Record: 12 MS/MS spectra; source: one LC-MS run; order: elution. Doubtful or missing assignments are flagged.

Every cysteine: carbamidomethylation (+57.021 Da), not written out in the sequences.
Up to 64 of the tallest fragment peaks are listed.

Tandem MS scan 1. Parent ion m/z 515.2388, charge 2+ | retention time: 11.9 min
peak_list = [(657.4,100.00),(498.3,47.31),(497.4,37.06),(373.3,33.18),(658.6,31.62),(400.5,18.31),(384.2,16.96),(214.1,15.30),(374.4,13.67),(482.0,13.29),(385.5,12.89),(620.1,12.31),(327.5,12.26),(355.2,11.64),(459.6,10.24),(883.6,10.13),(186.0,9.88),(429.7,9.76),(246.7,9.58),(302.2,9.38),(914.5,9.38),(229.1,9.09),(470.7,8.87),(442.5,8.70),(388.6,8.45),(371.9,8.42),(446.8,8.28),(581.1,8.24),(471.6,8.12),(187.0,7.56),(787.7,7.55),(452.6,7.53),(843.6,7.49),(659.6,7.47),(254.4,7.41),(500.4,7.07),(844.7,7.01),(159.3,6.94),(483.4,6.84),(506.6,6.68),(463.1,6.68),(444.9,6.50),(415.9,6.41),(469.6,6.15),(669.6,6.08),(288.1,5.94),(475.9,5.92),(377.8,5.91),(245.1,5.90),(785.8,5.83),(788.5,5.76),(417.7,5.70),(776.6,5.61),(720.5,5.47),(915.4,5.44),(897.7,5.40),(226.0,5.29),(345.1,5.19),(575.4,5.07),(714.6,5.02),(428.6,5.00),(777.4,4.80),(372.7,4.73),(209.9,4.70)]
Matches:
1) ADDAPPCGVK | 65%
2) anything else | 35%
Marked peaks:
mz,ion
159.3,a2
302.2,b3
345.1,a4
355.2,b4-H2O
373.3,b4
657.4,y6
658.6,y6 isotope
843.6,y8
883.6,b9

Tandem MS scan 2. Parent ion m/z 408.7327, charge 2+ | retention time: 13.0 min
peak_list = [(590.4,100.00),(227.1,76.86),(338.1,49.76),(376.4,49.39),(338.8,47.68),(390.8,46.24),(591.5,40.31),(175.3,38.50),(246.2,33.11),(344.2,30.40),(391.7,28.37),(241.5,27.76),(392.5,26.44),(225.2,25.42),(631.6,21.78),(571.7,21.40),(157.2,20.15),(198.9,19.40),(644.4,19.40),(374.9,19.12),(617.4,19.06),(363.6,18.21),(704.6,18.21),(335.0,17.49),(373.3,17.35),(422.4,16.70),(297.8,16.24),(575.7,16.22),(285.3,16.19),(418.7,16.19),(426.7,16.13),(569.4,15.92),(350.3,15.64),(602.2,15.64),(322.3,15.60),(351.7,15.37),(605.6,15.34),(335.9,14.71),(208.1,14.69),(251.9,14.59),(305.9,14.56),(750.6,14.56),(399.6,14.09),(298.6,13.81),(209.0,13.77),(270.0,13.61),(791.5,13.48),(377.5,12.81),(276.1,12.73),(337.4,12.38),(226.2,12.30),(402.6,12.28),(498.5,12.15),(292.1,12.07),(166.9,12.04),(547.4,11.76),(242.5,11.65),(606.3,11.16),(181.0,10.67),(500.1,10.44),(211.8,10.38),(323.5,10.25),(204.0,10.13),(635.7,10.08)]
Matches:
1) LLATGDAR | 55%
2) anything else | 45%
Marked peaks:
mz,ion
157.2,y1-H2O
175.3,y1
227.1,b2
246.2,y2
590.4,y6
591.5,y6 isotope

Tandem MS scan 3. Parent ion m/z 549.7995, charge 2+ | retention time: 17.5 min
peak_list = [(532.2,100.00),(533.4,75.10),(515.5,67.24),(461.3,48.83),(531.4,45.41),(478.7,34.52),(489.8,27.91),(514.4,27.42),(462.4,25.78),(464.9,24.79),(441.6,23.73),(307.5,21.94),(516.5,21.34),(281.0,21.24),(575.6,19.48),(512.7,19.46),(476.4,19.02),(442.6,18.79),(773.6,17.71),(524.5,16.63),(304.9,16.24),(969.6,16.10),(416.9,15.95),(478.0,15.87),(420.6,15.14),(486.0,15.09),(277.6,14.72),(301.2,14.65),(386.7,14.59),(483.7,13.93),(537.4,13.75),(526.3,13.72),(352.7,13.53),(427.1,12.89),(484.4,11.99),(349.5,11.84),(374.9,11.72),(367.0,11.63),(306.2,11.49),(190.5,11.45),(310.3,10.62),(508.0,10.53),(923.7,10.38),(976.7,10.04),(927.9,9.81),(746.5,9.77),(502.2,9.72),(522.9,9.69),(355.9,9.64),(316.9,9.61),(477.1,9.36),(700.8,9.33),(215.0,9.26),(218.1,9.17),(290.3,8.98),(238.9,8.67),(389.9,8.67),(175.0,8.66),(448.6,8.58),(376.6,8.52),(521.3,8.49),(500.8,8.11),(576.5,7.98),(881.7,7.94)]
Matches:
1) NGPGPTVTVTR | 60%
2) anything else | 40%
Marked peaks:
mz,ion
476.4,y4
524.5,b6
575.6,y5
576.5,y5 isotope
773.6,y7
927.9,y9

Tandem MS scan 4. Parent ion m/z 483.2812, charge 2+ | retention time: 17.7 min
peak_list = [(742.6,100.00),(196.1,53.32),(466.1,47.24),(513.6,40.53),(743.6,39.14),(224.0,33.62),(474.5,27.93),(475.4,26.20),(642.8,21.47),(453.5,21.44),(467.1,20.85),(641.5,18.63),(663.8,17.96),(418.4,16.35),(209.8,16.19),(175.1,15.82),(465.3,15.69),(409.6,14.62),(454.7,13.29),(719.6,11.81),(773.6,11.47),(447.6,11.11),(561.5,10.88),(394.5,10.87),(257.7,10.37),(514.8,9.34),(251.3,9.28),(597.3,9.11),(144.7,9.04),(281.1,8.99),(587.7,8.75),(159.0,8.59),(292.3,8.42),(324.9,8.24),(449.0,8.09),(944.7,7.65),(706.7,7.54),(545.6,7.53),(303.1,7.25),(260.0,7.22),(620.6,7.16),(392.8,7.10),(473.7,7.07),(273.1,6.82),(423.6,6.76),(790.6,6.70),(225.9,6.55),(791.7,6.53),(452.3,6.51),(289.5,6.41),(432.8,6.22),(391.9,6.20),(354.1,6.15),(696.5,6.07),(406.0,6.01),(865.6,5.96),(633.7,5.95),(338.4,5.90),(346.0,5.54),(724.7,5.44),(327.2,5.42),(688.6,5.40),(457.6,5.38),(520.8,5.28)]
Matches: none found

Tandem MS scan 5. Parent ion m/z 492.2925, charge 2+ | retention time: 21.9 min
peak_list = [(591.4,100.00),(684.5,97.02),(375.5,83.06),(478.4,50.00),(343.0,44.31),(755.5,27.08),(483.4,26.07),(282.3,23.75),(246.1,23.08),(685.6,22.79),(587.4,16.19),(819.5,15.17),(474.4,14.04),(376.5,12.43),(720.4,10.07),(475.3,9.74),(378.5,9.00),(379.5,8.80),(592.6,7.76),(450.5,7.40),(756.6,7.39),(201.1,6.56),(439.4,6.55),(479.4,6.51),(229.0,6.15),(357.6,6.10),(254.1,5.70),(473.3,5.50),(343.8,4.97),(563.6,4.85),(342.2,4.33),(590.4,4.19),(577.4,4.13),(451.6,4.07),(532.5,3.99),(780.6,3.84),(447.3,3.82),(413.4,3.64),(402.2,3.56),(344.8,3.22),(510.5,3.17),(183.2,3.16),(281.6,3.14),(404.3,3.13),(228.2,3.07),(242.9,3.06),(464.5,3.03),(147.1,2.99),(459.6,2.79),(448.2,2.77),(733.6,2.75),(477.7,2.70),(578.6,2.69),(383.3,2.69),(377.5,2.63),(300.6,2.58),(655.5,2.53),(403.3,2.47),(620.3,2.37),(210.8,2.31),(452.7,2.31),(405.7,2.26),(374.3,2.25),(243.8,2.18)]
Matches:
1) EVAPVIEVK | 90%
Formula: C45H78N10O14 | Calculated mass: 982.5699 Da
Marked peaks:
mz,ion
147.1,y1
201.1,a2
228.2,y2-H2O
246.1,y2
282.3,b3-H2O
343.0,y6++
375.5,y3
376.5,y3 isotope
378.5,y7++
478.4,b5-H2O
479.4,b5-H2O isotope
483.4,parent-H2O++
587.4,y5
591.4,b6-H2O
592.6,b6-H2O isotope
684.5,y6
685.6,y6 isotope
720.4,b7-H2O
755.5,y7
756.6,y7 isotope
819.5,b8-H2O

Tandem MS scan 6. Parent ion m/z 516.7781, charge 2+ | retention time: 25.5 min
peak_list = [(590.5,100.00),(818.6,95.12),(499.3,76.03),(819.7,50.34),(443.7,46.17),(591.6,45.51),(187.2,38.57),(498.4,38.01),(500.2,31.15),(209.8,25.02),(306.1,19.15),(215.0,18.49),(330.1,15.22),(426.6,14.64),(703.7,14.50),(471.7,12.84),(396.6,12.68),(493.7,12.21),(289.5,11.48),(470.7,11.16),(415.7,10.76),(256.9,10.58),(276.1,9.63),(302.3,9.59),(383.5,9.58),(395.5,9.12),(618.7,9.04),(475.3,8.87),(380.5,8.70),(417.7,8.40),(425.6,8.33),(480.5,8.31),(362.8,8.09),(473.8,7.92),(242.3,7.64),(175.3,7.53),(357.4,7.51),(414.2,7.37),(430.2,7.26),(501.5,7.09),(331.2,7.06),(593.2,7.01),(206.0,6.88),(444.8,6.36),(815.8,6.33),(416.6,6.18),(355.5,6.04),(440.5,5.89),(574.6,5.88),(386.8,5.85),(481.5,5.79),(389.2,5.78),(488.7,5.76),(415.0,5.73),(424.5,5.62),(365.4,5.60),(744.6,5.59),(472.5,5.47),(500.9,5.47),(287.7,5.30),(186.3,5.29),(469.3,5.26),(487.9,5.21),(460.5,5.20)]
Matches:
1) TIDLPGFNR | 80%
2) anything else | 20%
Marked peaks:
mz,ion
175.3,y1
187.2,a2
289.5,y2
302.3,a3
425.6,b4-H2O
443.7,b4
444.8,b4 isotope
493.7,y4
590.5,y5
591.6,y5 isotope
703.7,y6
744.6,b7
818.6,y7
819.7,y7 isotope

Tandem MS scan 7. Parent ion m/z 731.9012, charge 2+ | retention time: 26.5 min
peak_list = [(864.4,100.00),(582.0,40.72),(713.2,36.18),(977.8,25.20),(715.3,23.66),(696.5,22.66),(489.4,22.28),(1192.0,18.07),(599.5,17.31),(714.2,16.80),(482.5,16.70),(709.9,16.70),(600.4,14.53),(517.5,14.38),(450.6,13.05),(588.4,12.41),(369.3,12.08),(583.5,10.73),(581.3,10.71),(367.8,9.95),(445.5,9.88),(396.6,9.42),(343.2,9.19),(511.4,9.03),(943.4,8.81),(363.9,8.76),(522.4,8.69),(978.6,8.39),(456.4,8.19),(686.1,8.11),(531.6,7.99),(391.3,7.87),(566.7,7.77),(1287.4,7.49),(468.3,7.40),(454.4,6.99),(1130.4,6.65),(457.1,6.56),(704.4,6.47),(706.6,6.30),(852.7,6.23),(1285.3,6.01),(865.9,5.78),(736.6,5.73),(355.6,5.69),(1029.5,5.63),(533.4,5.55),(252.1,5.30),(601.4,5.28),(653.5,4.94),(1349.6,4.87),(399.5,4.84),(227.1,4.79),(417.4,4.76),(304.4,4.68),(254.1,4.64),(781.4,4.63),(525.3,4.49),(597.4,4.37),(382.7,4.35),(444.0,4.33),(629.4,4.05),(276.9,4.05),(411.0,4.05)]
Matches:
1) TVATLLPGAEFSTR | 55%
2) anything else | 45%
Marked peaks:
mz,ion
468.3,b5-H2O
489.4,y9++
599.5,b6
696.5,b7
864.4,y8
977.8,y9
978.6,y9 isotope
1192.0,y11

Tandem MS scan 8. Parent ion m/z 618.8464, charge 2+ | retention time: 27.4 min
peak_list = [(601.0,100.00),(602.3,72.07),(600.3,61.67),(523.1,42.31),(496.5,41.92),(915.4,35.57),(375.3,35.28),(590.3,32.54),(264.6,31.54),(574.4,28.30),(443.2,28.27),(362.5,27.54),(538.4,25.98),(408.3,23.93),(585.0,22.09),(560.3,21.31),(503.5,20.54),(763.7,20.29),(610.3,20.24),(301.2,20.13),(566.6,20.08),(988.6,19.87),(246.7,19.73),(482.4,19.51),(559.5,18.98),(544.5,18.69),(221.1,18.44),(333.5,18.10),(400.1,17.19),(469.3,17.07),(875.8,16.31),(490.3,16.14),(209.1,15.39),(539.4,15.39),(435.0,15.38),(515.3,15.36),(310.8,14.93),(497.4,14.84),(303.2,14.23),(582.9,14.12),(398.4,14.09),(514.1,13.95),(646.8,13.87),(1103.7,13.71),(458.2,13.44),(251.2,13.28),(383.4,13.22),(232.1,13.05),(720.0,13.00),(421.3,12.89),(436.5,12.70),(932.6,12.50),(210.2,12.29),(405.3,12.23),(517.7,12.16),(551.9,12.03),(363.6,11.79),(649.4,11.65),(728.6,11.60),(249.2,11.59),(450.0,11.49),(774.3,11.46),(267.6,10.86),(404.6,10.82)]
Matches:
1) FTLTEALVSAGK | 30%
2) anything else | 70%
Marked peaks:
mz,ion
249.2,b2
362.5,y4 or b3
574.4,y6 or b5-H2O
875.8,y9 or b8
988.6,y10

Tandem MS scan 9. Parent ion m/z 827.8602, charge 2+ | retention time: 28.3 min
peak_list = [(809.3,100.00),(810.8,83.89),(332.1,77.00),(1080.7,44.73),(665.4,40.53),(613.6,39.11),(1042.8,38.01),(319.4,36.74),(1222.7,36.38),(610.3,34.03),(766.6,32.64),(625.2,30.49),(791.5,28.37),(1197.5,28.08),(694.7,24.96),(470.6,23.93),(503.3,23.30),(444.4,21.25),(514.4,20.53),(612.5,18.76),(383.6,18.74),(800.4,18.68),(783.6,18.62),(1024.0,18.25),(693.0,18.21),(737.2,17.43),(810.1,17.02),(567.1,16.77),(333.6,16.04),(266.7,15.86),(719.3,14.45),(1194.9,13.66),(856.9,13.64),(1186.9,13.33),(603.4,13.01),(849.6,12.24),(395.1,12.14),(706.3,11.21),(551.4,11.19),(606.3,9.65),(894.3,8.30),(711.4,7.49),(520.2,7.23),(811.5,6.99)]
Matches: unidentified

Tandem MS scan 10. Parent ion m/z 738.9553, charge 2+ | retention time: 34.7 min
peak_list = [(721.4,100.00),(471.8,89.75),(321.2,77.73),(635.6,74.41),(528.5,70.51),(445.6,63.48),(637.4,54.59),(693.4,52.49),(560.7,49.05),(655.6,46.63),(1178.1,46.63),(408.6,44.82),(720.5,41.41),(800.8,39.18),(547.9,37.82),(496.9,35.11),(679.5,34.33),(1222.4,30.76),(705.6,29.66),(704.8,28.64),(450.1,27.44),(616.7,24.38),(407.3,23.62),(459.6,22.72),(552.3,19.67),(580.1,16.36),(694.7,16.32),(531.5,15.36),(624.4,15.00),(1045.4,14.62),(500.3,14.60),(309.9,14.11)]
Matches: unknown

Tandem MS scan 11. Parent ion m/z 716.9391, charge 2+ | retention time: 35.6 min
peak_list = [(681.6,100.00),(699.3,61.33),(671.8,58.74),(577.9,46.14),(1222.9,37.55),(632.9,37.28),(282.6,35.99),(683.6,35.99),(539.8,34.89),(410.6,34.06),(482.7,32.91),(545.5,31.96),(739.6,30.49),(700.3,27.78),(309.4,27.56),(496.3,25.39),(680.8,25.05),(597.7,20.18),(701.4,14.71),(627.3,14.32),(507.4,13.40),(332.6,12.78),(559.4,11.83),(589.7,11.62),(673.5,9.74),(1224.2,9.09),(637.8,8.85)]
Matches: none found

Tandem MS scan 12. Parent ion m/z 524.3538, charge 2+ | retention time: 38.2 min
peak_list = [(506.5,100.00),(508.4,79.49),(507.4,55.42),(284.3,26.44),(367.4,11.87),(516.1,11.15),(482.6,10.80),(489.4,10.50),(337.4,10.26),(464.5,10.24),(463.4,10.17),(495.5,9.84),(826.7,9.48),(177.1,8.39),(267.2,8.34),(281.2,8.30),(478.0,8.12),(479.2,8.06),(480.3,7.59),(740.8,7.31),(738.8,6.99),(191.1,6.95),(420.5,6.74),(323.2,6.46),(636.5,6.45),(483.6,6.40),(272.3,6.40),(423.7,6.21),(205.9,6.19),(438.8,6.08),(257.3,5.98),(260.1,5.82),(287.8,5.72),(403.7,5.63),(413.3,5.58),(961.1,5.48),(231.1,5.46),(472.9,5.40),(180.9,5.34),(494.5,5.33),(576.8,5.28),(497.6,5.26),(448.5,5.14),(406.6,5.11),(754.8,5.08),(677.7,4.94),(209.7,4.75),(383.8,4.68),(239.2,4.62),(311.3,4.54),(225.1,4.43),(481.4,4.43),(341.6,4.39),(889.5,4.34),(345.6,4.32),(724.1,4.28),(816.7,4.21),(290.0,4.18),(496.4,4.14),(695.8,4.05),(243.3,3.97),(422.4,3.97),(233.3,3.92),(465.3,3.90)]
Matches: unknown

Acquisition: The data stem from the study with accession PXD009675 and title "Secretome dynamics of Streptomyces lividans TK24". Material from Streptomyces lividans TK24 was analysed. Digestion enzyme: trypsin. Fragmentation was carried out by CID. Fragment m/z values are accurate only to about 0.5.